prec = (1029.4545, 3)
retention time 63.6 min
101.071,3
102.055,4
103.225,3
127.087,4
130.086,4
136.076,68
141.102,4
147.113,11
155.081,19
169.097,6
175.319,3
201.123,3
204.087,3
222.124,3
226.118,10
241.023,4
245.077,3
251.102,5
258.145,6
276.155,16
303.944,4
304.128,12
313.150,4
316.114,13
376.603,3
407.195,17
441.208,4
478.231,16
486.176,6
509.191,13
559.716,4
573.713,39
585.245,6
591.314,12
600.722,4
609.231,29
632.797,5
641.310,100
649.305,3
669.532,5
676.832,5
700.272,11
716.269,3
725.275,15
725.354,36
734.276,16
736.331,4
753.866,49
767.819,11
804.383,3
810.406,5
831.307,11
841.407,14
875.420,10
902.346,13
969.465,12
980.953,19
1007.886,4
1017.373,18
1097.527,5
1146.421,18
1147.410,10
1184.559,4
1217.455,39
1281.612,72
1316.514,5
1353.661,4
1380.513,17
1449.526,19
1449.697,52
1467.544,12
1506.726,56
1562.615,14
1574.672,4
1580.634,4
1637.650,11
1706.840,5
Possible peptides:
  NSM(+15.99)HVDMADEAYSIGPAPSQQSYLAMEK - high, 99%
Chemical formula: C130H200N34O47S3
Calculated monoisotopic mass: 3085.3467 Da
Precursor error: -1.6 ppm
Share of listed intensity explained: 89%
Bond coverage: 23 of 27
Protein match: Methylcrotonoyl-CoA carboxylase subunit alpha, mitochondrial (Mccc1, Q99MR8)
Neutral mass: 3085.342 Da
Fragment ions:
Q immonium 101.07
E immonium 102.06
internal-GP-28 127.09
y1-17 130.09
Y immonium 136.08
internal-PA-28 141.10
y1 147.11
internal-GP 155.08
internal-PA 169.10
internal-SI 201.12
internal-GPA 226.12
internal-DE 245.08
internal-YS 251.10
y2-18 258.15
y2 276.16
internal-PSQ 313.15
internal-ADE 316.11
y3 407.20
internal-PSQQ 441.21
y4 478.23
b4 486.18
b9^2 509.19
b10^2 573.71
b5 585.25
y5 591.31
b11-17^2 600.72
b11^2 609.23
y11-17^2 632.80
y11^2 641.31
y12^2 676.83
b6 700.27
b13-18^2 725.28
y13^2 725.35
b13^2 734.28
y14^2 753.87
y15^2 810.41
b7 831.31
y7 841.41
b8 902.35
y8 969.47
b9 1017.37
y9 1097.53
b10 1146.42
y10 1184.56
b11 1217.46
y11 1281.61
b12-64 1316.51
b12 1380.51
b13-18 1449.53
y13 1449.70
b13 1467.54
y14 1506.73
b14-18 1562.62
b14 1580.63
b15 1637.65
y16 1706.84

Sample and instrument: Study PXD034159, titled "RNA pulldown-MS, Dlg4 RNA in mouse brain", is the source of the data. Derived from Mus musculus. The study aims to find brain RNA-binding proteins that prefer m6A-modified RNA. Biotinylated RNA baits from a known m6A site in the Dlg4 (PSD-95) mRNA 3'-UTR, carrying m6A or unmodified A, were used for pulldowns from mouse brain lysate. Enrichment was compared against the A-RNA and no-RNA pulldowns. The sample: material: brain lysate; extract: RNA pulldown eluate (biotin elution). Proteins were subjected to digestion with trypsin. The spectra were recorded on Q Exactive HF.